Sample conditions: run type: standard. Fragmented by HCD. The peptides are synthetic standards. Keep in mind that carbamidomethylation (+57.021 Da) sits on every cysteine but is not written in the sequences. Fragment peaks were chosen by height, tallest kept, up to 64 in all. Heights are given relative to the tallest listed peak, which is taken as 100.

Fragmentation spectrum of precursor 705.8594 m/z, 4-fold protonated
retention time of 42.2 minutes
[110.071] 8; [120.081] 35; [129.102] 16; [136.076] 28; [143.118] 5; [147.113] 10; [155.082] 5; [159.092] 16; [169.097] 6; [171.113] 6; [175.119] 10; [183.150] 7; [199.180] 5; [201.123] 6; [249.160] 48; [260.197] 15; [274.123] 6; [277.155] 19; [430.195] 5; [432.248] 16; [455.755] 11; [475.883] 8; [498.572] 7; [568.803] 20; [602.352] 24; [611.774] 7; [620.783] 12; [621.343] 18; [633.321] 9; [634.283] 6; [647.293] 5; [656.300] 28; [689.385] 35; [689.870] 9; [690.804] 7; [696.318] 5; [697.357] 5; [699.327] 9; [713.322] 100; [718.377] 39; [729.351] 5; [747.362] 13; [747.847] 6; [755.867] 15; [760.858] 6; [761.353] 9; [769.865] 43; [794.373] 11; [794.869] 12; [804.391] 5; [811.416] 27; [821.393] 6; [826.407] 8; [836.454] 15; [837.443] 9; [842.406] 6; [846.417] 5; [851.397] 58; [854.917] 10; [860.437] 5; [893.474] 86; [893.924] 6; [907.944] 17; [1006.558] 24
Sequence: LYPGTGSKSDHGTSQANILGFSGIGDIK
Probability: 90%
Molecular formula: C123H194N34O42; Mass error: -0.2 ppm; Cleavages seen: 11 of 27; Observed mass: 2819.408 Da
Fragment ions:
110.071,imm. H
120.081,imm. F
129.102,y1-H2O
136.076,imm. Y
143.118,int(LG-CO)
147.113,y1
155.082,int(PG)
171.113,int(LG)
249.160,a2
260.197,y2
277.155,b2
432.248,y4
602.352,y6
689.385,y7
794.373,b16++
794.869,b16++ isotope
836.454,y8
851.397,b17++
893.474,y9
907.944,b18++
1006.558,y10